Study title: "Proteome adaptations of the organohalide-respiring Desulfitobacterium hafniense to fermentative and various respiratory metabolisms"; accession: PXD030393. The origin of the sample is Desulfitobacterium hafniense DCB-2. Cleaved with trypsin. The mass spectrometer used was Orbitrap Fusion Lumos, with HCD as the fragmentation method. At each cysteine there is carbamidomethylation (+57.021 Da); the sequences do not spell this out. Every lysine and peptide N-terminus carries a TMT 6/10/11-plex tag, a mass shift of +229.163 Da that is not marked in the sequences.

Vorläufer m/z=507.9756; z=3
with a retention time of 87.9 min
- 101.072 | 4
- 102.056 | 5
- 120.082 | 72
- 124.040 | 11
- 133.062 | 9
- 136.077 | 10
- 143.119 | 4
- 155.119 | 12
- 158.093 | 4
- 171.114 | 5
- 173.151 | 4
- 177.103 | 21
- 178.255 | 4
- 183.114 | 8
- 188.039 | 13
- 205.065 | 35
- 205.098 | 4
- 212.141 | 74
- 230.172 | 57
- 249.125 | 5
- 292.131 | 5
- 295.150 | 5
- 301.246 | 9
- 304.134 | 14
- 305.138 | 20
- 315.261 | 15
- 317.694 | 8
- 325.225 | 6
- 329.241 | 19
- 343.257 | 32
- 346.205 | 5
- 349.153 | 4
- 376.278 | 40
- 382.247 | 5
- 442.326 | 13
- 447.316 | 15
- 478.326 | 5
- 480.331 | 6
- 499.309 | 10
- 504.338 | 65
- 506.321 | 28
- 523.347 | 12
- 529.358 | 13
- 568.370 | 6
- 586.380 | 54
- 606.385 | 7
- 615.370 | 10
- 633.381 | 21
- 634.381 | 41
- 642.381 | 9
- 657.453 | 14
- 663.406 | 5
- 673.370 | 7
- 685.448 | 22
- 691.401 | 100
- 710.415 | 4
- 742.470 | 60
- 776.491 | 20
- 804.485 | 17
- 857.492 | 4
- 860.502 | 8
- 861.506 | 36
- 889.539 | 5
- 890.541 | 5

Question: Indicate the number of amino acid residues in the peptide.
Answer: 11 amino acid residues.

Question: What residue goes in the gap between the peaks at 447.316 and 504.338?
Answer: The gap equals 57.022 and corresponds to glycine (G), which has a residue mass of 57.021.

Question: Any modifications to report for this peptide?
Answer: No modification to report.

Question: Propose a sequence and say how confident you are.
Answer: VISGVGFEGAK
Match probability: 99%

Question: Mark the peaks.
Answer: Imm-F = 120.082, y3+ = 504.338, b6+ = 742.470, cleaved tag = 230.172, b4+ = 586.380, y1+ = 376.278, b5+ = 685.448, y4+ = 633.381, b1+ = 329.241, y2+ = 447.316, a5+ = 657.453, b2+ = 442.326, b3+ = 529.358, y4-H2O+ = 615.370, a1+ = 301.246, b4-H2O+ = 568.370, Imm-E = 102.056, b7+ iso1 = 890.541, b7+ = 889.539